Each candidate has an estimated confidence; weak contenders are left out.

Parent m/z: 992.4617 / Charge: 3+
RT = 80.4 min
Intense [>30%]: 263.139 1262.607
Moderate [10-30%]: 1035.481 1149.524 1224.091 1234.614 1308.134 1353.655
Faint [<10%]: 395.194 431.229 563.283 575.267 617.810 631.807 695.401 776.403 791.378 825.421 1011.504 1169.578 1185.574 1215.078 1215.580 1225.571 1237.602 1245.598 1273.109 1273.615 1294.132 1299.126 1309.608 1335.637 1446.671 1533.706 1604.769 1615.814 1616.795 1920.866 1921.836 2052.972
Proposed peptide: VVGDR(+6.02)ENGSDNLPSSAGSGDK(+4.03)PLS(+79.97)DPAPF
Certainty: 0.85
Alternatives: something unlisted 0.15
Chemical formula: C115[13C]6H186[2H]4N35O50P
Calculated monoisotopic mass: 2974.3591 Da
Explained intensity: 71%
Backbone bonds with an ion: 11 of 28
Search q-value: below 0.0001
Source protein: Tumor protein D54 (TPD52L2, O43399)
Precursor neutral mass: 2974.363 Da
Residues whose order the peaks leave open: V1-N7, G8-D10, P13-S15, G17-D20, P22-S24, P26-A27, P28-F29
Peaks accounted for: {"y2": 263.139, "y4": 431.229, "b11++": 575.267, "b12++": 631.807, "b7": 776.403, "y8-H3PO4": 825.421, "b10": 1035.481, "b11": 1149.524, "b24++": 1215.580, "b25-H3PO4++": 1224.091, "a12": 1234.614, "b12": 1262.607, "b27-H3PO4++": 1308.134, "b15": 1533.706, "b16": 1604.769, "b20": 1920.866, "b21": 2052.972}

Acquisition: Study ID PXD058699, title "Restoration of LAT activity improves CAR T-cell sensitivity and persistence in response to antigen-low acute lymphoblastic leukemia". This one is from Homo sapiens. Recorded for this sample: strain: Jurkat (CD22BBz CAR clone) co-incubated with NALM6; material: cells; time: 15 min co-incubation; extract: phosphopeptides (TiO2 and Fe-NTA enrichment); fraction: high pH fraction 5. The peptides result from digestion with trypsin. Instrument: Q Exactive HF-X (fragmentation by HCD).